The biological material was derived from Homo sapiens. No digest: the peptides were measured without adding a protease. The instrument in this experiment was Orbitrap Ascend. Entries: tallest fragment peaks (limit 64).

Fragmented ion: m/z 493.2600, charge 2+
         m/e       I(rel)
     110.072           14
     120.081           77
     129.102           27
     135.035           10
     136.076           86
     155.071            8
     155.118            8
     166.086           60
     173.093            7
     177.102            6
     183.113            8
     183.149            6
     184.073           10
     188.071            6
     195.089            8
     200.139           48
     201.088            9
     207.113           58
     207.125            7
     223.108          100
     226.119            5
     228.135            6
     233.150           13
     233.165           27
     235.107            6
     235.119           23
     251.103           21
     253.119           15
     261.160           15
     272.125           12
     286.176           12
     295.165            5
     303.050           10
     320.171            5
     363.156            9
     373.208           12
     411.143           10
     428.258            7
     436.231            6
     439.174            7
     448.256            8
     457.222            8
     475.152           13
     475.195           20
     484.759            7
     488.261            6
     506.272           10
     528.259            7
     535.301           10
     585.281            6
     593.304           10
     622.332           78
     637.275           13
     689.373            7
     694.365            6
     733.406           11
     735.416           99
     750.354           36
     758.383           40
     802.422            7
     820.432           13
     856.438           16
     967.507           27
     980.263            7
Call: SYLSVRGGF
Reliability: near certain
Close rivals: none close
Modified residues: none
Theoretical neutral mass: 984.5029 Da
Matched intensity: 45%
From protein: Galectin-2 (LGALS2, P05162)
Position in protein: 115-123
Organism: Homo sapiens
Ion assignments:
  166.09 y1
  223.11 y2
  436.23 y4
  535.30 y5
  622.33 y6
  735.42 y7
  251.10 b2
  820.43 b8
  373.21 b7-H2O++
  802.42 b8-H2O
  120.08 immonium F
  136.08 immonium Y